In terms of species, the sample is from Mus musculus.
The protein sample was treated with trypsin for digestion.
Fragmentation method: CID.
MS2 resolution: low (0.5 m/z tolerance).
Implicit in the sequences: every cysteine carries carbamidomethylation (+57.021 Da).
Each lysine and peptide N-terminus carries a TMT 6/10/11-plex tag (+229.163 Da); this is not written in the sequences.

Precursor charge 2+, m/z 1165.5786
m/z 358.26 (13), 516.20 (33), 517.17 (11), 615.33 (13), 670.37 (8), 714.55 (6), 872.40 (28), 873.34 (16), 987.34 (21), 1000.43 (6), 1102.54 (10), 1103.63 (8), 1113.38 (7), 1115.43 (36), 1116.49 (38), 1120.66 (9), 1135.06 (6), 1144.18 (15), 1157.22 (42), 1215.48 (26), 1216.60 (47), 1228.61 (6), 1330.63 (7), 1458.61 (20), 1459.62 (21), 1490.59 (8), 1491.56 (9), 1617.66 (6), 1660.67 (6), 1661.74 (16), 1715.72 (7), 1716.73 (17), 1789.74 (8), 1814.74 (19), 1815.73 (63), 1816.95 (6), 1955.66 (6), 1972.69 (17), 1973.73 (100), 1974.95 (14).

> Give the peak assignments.
y4 516.20, y5 615.33, y6 714.55, y8 872.40, y10 1102.54, y11 1215.48, y12 1330.63, y13 1490.59, y15 1660.67, y19 1972.69, y19²⁺ 987.34, b1 358.26, b5 670.37, b8 1000.43, b9 1115.43, b10 1228.61, b12 1458.61, b15 1715.72, b16 1814.74, y19-NH3 1955.66, y4 iso1 517.17, y8 iso1 873.34, y10 iso1 1103.63, b12 iso1 1459.62, y13 iso1 1491.56

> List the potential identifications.
1. QPSGAGLCDITEGTVVPEDR - confident, 99%

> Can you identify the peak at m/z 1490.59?
The peak at m/z 1490.59 is the ion y13, which here means the last 13 residues (CDITEGTVVPEDR), charge 1+.